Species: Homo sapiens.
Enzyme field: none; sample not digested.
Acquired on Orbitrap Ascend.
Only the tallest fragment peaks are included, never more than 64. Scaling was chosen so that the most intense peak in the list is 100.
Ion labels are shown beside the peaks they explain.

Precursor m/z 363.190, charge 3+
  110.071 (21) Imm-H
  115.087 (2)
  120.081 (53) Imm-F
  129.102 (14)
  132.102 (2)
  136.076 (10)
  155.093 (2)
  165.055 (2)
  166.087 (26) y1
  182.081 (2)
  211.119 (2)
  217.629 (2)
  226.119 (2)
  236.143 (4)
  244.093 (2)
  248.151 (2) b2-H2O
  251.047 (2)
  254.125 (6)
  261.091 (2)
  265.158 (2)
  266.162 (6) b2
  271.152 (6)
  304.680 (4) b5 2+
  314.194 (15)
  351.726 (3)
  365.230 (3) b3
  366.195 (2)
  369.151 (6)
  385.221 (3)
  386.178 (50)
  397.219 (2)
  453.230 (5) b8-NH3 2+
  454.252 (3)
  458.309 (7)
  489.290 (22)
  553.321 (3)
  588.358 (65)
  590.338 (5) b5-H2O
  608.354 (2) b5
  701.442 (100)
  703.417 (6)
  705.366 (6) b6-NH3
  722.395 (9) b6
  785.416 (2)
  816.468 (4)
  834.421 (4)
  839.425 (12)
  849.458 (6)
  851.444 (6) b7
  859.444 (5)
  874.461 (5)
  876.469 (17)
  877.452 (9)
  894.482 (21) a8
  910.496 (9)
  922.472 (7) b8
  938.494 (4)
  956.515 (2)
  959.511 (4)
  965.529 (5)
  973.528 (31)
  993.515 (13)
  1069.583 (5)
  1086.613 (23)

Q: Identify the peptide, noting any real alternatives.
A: HKVDKNEAF [confident]
Further peaks fit a co-eluting peptide: NRDSRARVL (3+, m/z 362.88): y1 132.10, b2 271.15, b3 386.18, y4 458.31, y6 701.44, y7 816.47